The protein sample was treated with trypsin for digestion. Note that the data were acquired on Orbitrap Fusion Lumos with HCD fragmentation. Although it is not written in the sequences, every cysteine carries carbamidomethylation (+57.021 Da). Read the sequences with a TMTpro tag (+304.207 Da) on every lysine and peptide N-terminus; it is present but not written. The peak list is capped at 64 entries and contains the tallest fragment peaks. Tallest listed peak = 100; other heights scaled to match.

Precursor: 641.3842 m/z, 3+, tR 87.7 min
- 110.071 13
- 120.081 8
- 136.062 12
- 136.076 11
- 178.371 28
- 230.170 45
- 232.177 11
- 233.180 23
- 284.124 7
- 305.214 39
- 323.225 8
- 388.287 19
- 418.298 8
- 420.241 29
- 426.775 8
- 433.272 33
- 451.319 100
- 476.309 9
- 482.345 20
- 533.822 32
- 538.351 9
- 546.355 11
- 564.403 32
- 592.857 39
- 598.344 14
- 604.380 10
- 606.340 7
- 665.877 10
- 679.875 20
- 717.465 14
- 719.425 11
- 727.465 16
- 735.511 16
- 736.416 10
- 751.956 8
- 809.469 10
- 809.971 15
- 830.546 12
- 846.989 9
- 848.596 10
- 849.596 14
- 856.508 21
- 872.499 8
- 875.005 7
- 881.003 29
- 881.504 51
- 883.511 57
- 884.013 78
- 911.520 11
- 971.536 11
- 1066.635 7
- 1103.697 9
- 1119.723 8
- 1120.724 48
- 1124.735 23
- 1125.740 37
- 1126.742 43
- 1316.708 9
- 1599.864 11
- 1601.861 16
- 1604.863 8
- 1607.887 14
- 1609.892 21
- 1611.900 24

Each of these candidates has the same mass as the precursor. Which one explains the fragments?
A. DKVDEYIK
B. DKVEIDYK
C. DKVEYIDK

Candidate A, DKVDEYIK. Counting the matched b and y ions gives 14 for A, 7 for B and 7 for C.

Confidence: 99%
Fragment ions:
- Imm-Y, 136.076
- intact tag, 305.214
- b1, 420.241
- b2^2+, 426.775
- y1, 451.319
- b3^2+, 476.309
- b4^2+, 533.822
- y2, 564.403
- b5^2+, 598.344
- b6^2+, 679.875
- y3, 727.465
- b7^2+, 736.416
- y7^2+, 751.956
- y4, 856.508
- y5, 971.536
- b4, 1066.635